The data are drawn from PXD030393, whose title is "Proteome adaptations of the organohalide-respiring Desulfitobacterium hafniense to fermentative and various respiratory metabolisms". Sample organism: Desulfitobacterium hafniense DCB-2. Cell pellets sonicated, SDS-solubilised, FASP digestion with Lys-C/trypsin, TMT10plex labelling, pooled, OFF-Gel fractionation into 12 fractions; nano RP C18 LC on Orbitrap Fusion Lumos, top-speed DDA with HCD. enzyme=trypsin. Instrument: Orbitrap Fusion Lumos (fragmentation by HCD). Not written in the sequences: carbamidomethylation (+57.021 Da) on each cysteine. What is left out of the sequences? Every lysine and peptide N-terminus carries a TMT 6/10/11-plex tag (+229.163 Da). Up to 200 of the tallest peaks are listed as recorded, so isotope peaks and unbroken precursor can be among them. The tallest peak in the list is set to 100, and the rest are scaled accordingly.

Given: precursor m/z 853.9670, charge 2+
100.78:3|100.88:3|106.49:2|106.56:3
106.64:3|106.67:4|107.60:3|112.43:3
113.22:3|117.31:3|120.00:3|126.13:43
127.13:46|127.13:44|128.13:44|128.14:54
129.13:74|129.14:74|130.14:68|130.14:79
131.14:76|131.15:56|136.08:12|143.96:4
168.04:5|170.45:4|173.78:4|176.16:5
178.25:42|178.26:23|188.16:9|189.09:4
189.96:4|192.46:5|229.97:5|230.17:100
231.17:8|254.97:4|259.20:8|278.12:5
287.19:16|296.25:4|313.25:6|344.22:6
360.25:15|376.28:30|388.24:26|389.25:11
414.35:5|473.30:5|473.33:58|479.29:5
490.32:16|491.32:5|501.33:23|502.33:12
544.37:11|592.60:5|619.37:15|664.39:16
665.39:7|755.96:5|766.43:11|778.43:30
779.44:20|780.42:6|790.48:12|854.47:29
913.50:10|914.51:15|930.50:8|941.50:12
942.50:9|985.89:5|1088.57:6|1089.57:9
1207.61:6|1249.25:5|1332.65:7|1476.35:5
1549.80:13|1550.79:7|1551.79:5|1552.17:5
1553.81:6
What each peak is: y1 (376.28) | y2 (490.32) | y3 (619.37) | y4 (766.43) | b1 (287.19) | b2 (388.24) | b3 (501.33) | b4 (664.39) | b5 (778.43) | b6 (941.50) | b7 (1088.57) | y2-NH3 (473.30) | a1 (259.20) | a2 (360.25) | a3 (473.33) | a6 (913.50) | int. YN (278.12) | Y immonium (136.08) | tag ion (230.17) | tag reporter (126.13) | tag reporter (127.13) | tag reporter (127.13) | tag reporter (128.13) | tag reporter (128.14) | tag reporter (129.13) | tag reporter (129.14) | tag reporter (130.14) | tag reporter (130.14) | tag reporter (131.14) | tag reporter (131.15) | tag ion iso1 (231.17) | b2 iso1 (389.25) | y2 iso1 (491.32) | b3 iso1 (502.33) | b4 iso1 (665.39) | b5 iso1 (779.44) | b6 iso1 (942.50)
Candidates: {"GTLYNYFENK": 0.99}
Mods: only the fixed ones
Calculated mass: 1705.9081 Da
Cleavages seen: 9 of 9
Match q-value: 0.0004
From protein: Transcriptional regulator, TetR family (Dhaf_1118, B8FZV4)
Location: 46-55
Precursor neutral mass: 1705.919 Da